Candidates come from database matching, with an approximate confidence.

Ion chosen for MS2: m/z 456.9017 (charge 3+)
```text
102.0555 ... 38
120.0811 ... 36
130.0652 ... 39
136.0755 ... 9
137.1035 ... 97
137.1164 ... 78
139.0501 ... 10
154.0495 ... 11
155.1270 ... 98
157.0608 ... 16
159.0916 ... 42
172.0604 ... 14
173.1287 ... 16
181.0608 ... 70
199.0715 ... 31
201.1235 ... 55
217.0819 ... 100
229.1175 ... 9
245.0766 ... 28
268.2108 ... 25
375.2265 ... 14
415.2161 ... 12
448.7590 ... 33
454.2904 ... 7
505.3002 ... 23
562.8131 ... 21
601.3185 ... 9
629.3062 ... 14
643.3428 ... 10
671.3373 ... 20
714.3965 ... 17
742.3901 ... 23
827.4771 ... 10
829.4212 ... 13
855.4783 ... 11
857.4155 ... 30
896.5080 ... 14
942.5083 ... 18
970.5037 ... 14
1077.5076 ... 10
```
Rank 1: DEDLFR(+10.01)EWLK(+8.01), confident
Elemental formula: C50[13C]12H91N9[15N]6O19
Calculated mass: 1367.6840 Da
Mass error: -0.6 ppm
Bond coverage: 7 of 9
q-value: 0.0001
Protein match: Barrier-to-autointegration factor (BANF1, O75531)
Taxon: Homo sapiens
Precursor neutral mass: 1367.683 Da
Peak annotations: a2 (217.0819), y1 (155.1270), y1-H2O (137.1164), immonium W (159.0916), immonium E (102.0555), immonium F (120.0811), y6++ (448.7590), b2 (245.0766), y2 (268.2108), y7++ (505.3002), y8++ (562.8131), y6 (896.5080), y5++ (375.2265), int. FR(+10.01)EW (629.3062), y3 (454.2904)

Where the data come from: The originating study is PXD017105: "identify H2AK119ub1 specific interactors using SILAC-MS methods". Organism: Homo sapiens. The sample: strain: HEK293T; material: nuclear extract pull-down; extract: mononucleosome pull-down, in-gel digest; bait: H2AK119ub1 mononucleosome and unmodified H2A mononucleosome mixed. The proteins had been digested by trypsin. Measured on Q Exactive (HCD).